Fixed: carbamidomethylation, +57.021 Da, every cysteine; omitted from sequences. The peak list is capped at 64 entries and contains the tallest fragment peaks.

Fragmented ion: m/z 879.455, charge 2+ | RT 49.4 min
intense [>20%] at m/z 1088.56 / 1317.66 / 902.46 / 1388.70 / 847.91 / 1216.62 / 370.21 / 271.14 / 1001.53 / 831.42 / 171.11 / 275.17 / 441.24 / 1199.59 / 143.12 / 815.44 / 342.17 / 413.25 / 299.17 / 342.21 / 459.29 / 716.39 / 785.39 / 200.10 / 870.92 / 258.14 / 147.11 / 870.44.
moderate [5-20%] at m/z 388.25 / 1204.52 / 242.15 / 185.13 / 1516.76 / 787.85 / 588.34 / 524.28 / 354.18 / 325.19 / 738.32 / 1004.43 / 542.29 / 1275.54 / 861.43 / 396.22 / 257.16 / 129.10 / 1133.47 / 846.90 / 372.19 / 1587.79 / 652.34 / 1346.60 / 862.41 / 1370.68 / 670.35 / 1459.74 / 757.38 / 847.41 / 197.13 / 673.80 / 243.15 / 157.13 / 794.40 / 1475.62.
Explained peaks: [(129.10, "y(1)-H2O"), (143.12, "a(2)"), (147.11, "y(1)"), (171.11, "b(2)"), (200.10, "internal-AGA"), (242.15, "b(3)"), (257.16, "y(2)-H2O"), (258.14, "y(2)-NH3"), (271.14, "internal-AGAA"), (275.17, "y(2)"), (299.17, "b(4)"), (342.21, "a(5)"), (370.21, "b(5)"), (372.19, "internal-AATQ"), (388.25, "y(3)"), (413.25, "a(6)"), (441.24, "b(6)"), (459.29, "y(4)"), (524.28, "b(7)-H2O"), (542.29, "b(7)"), (588.34, "y(5)"), (652.34, "b(8)-H2O"), (670.35, "b(8)"), (716.39, "y(6)"), (757.38, "b(9)"), (785.39, "y(16)-H2O^2"), (794.40, "y(16)^2"), (831.42, "y(7)"), (902.46, "y(8)"), (1001.53, "y(9)"), (1088.56, "y(10)"), (1199.59, "y(11)-NH3"), (1216.62, "y(11)"), (1317.66, "y(12)"), (1388.70, "y(13)"), (1459.74, "y(14)"), (1516.76, "y(15)"), (1587.79, "y(16)")]
Peptide call: AVAGAATQSVADQEAIQK
How sure: 0.99
Next best: none
PTMs: none
Molecular formula: C73H124N22O28
Calculated monoisotopic mass: 1756.8955 Da
Share of listed intensity explained: 73%
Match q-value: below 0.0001
Protein: Pyrophosphate--fructose 6-phosphate 1-phosphotransferase (pfp, A0AB37MFW5)
Taxon: Bacteroides intestinalis
Measured neutral mass: 1756.895 Da
Stretches of unproven order: A1-V2
Likely interfering peptide: ALVEAAAEHDESLM[Oxidation]EK, charge 2, m/z 879.91; its peaks: b(2) 185.13, y(8) 1004.43, y(9) 1133.47, y(10) 1204.52, y(11) 1275.54

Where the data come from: Proteins were digested with trypsin. Instrument used: Orbitrap Exploris 480. Fragmentation used: HCD.